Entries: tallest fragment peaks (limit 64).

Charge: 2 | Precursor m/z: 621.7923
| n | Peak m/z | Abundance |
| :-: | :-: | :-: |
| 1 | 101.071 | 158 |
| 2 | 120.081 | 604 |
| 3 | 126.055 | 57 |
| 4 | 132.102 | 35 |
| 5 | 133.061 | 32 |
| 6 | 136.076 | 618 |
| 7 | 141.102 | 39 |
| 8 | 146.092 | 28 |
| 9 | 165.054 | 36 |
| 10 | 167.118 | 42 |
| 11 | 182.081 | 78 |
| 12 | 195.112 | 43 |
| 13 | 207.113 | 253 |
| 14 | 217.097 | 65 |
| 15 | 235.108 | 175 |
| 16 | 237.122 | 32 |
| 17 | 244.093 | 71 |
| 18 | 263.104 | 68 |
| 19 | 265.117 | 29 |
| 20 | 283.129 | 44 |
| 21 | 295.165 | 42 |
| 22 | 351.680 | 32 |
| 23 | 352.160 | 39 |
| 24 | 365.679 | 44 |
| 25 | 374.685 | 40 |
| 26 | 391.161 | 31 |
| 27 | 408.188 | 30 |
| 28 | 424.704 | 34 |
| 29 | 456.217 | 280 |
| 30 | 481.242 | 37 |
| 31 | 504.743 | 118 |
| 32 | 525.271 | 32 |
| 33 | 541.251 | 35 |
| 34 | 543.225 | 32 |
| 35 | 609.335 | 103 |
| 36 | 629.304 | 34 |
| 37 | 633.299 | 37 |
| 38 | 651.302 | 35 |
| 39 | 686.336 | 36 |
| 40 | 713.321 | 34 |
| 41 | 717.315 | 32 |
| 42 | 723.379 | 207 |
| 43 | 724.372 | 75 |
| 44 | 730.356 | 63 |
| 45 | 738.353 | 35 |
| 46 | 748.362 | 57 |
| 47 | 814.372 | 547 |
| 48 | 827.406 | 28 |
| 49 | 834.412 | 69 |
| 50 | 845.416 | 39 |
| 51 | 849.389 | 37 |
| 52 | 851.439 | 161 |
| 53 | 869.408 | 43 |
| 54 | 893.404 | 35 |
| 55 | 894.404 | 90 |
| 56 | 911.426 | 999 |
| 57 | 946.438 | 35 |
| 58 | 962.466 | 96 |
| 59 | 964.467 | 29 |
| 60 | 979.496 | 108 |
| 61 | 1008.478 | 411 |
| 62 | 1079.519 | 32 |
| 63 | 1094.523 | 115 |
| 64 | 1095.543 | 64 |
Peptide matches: {"YAPPPRDYTY": "99%"}
Formula: C59H79N13O17
Explained intensity: 57%
Observed mass: 1241.570 Da
Marked peaks:
* 136.076 = imm(Y)
* 167.118 = internal PP-CO
* 182.081 = y1
* 195.112 = internal PP
* 207.113 = a2
* 217.097 = b2-H2O
* 235.108 = b2
* 265.117 = y2-H2O
* 283.129 = y2
* 456.217 = y7++
* 504.743 = y8++
* 629.304 = internal PPRDY
* 633.299 = internal PRDYT
* 717.315 = y5
* 730.356 = internal PPRDYT
* 814.372 = y6
* 894.404 = y7-NH3
* 911.426 = y7
* 1008.478 = y8
* 1079.519 = y9
Looks chimeric with: FDQQNGRTYL, 2+, precursor 621.30. Ions: y1 132.102, b2 263.104, y2 295.165, b3 391.161, y5 609.335, y6 723.379, y7 851.439, y8 979.496, y9 1094.523

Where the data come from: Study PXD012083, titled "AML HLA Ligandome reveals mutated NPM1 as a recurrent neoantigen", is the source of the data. Species of origin: Homo sapiens. Conditions of this sample: material: peripheral blood mononuclear cells; clinical group: acute myeloid leukemia; extract: HLA-bound peptides (immunoprecipitation). The workflow contained no protease digestion step. Ion dissociation was performed by HCD.